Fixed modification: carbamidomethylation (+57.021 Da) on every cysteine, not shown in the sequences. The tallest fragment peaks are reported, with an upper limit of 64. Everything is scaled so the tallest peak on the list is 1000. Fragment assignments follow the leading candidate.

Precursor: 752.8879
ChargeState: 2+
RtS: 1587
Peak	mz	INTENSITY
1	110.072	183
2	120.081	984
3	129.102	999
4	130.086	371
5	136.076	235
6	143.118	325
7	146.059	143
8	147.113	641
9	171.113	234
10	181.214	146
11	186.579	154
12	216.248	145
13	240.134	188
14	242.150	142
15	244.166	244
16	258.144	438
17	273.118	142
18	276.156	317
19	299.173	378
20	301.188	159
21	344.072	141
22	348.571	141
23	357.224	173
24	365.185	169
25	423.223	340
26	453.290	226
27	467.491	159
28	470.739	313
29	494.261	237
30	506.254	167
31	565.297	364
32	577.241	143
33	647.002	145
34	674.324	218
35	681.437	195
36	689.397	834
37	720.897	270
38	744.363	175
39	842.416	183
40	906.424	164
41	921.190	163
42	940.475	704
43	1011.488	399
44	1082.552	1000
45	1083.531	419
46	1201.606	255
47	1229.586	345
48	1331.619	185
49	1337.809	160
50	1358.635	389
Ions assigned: 1082.552 [b10]; 129.102 [y1-H2O]; 120.081 [F immonium]; 940.475 [b8]; 147.113 [y1]; 258.144 [y2-H2O]; 130.086 [y1-NH3]; 565.297 [y5]; 423.223 [y3]; 276.156 [y2]; 470.739 [b8 2+]; 494.261 [y4]; 357.224 [b3]; 506.254 [b9 2+]
Matches:
* VTRPEEIDAAFEK: confident
Calculated monoisotopic mass: 1503.7569 Da
Backbone bonds with an ion: 6 of 12
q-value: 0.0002
Protein: Acetolactate synthase (ilvB, B0M9P0)
Position in protein: 529-541
Neutral mass: 1503.761 Da
Order taken from the database: V1-R3, P4-D8

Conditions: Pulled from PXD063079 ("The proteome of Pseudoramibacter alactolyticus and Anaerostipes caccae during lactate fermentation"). The study covers Anaerostipes caccae and Pseudoramibacter alactolyticus. The enzyme used for digestion was trypsin. The spectra come from Q Exactive, and fragmentation was by HCD.